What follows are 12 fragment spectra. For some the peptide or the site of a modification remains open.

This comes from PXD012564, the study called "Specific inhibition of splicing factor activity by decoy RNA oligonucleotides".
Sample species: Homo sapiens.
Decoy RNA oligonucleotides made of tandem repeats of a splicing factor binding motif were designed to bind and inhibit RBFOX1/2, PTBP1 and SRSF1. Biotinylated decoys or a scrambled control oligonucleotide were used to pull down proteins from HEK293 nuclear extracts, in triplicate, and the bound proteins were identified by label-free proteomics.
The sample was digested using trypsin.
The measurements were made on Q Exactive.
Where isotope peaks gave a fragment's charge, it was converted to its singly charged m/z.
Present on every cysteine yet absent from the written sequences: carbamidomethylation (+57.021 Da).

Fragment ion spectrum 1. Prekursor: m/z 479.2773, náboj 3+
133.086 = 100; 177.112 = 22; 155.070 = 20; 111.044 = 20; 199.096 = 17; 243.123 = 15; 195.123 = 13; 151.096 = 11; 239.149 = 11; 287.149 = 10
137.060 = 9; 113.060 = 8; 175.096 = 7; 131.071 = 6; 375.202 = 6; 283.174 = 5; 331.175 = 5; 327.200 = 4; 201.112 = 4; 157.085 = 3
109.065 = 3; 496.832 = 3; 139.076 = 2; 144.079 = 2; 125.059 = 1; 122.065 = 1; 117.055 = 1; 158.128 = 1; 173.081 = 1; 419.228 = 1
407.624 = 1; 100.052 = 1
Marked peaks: 151.10 y3++ | 375.20 b3+ | 283.17 y3-H2O+
Interpretation: FVQLSGRPHLPGK
Probability: 60%

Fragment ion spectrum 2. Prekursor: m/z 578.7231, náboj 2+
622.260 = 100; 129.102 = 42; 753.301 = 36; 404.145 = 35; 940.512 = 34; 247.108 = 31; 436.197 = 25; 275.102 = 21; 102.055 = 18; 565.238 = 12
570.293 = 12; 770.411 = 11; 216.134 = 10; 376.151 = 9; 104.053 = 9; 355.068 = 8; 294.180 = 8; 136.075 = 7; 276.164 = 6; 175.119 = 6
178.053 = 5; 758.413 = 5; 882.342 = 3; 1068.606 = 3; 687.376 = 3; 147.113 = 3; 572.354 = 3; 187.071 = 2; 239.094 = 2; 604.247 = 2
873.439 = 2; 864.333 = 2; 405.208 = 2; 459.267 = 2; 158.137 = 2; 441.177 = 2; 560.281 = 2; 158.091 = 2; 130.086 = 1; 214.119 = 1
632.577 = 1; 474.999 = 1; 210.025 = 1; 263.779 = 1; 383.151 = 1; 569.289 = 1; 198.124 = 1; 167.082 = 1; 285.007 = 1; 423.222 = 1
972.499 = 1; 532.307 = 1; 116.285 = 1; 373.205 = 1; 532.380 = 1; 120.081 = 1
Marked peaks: 622.26 y5+ | 753.30 y6+ | 404.15 b3+ | 247.11 a2+ | 436.20 y3+ | 275.10 b2+ | 102.06 E immonium | 565.24 y4+ | 376.15 a3+ | 104.05 M immonium | 136.08 Y immonium | 276.16 y2+ | 175.12 y1+ | 882.34 y7+ | 187.07 GE internal | 604.25 y5-H2O+ | 864.33 y7-H2O+ | 158.09 y1-NH3+
Interpretation: (pyro)-QYEMGECTR
Probability: 99%

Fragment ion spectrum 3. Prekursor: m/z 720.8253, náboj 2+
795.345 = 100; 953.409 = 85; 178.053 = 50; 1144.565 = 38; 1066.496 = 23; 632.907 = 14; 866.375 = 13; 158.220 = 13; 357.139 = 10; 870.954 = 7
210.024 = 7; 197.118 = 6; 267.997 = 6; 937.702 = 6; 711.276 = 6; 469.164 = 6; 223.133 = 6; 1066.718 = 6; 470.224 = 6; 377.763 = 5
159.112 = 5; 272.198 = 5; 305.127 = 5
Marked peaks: 795.35 y6+ | 953.41 y8+ | 1066.50 y9+ | 866.38 y7+ | 357.14 b4-H2O+ | 470.22 b5-H2O+
Interpretation: ETGSISAPSECFR
Probability: 90%

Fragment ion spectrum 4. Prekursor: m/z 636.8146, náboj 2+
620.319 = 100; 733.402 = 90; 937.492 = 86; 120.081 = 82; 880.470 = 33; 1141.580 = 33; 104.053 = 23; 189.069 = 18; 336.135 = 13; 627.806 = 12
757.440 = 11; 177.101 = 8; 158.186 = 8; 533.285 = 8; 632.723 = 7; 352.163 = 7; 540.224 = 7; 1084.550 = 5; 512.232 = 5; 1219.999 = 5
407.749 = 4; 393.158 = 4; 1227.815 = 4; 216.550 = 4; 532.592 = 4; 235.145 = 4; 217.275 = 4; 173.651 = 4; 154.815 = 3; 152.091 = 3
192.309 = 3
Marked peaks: 620.32 y5+ | 733.40 y6+ | 937.49 y8+ | 120.08 F immonium | 880.47 y7+ | 1141.58 y10+ | 104.05 M immonium | 189.07 b2+ | 336.14 b3+ | 627.81 parent-H2O++ | 533.29 y4+ | 352.16 FGF internal | 540.22 b5+ | 1084.55 y9+ | 512.23 a5+ | 393.16 b4+
Interpretation: MGFGFISMINR
Probability: 99%

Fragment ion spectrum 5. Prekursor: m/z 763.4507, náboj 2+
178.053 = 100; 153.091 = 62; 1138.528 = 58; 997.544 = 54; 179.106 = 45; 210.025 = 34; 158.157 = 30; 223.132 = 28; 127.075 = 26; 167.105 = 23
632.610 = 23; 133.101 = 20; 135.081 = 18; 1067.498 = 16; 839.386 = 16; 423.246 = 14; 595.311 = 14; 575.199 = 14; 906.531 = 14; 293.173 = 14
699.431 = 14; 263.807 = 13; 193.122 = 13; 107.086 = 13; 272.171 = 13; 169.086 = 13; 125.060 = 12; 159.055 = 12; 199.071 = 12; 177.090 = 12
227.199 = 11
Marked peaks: no assignments
Interpretation: no confident match

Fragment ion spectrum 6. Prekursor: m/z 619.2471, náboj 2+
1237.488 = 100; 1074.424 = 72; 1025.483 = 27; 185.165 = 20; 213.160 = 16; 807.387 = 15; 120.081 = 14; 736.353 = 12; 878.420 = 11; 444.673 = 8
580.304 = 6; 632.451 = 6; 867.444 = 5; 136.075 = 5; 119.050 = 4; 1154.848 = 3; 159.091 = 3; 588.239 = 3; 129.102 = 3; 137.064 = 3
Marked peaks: no assignments
Interpretation: not identified

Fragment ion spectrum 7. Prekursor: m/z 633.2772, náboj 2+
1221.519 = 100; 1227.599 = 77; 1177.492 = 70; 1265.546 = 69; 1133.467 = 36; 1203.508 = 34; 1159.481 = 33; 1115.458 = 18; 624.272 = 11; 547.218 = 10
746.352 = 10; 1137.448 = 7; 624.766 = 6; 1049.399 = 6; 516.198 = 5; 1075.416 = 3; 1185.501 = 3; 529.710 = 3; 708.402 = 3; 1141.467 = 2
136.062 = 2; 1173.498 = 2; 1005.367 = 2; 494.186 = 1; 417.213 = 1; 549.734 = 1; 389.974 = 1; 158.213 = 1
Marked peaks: no assignments
Interpretation: unassigned

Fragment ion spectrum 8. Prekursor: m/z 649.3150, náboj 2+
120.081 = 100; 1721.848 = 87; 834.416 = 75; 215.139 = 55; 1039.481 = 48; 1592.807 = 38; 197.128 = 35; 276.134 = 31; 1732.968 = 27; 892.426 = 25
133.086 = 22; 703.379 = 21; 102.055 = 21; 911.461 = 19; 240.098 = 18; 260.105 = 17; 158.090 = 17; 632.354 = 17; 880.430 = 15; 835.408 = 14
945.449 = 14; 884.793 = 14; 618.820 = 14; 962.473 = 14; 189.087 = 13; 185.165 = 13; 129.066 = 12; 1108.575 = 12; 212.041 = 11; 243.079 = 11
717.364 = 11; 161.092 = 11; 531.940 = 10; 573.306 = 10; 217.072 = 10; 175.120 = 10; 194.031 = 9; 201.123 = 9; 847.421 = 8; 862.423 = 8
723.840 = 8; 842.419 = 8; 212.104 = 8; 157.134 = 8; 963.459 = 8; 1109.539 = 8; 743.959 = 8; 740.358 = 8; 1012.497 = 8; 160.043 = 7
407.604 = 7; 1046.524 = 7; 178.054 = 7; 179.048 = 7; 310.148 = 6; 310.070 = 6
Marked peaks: 120.08 F immonium | 834.42 y7+ | 703.38 y6+ | 102.06 E immonium | 260.11 MAG internal | 945.45 y8-NH3+ | 962.47 y8+ | 189.09 b2+ | 161.09 a2+ | 1109.54 y9+
Interpretation: TSFQMAGEWLK
Probability: 80%

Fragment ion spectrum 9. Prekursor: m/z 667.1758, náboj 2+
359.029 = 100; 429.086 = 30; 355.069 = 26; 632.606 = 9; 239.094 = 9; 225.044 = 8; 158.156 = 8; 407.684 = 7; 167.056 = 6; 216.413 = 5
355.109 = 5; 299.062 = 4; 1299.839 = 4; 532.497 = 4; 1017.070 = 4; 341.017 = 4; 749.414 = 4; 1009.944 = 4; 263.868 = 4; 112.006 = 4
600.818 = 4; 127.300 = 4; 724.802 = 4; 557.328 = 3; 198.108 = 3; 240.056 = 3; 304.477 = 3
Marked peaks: no assignments
Interpretation: unassigned

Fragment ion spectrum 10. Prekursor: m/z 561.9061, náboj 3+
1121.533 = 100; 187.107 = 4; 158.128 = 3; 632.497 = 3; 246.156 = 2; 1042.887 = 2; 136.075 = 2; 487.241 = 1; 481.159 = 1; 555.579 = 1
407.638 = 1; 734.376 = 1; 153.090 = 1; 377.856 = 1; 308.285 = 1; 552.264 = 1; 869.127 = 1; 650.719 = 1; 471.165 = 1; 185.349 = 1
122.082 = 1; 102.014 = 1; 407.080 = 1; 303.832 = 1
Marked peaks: no assignments
Interpretation: no confident match

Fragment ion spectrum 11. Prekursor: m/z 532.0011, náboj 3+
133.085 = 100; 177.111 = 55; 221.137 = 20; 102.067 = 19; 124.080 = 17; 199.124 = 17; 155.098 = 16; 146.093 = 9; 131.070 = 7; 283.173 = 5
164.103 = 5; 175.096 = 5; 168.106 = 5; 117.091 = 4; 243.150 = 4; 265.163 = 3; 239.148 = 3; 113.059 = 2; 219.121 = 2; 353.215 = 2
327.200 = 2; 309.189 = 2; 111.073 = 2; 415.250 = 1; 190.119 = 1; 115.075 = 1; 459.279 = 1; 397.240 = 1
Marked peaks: no assignments
Interpretation: unidentified

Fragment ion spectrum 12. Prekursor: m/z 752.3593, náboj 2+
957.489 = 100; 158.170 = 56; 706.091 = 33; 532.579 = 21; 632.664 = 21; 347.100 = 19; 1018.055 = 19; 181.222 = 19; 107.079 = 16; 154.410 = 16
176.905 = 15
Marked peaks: 957.49 y9+ | 347.10 b3+
Interpretation: GCEVTPDVNISGQK
Probability: 60%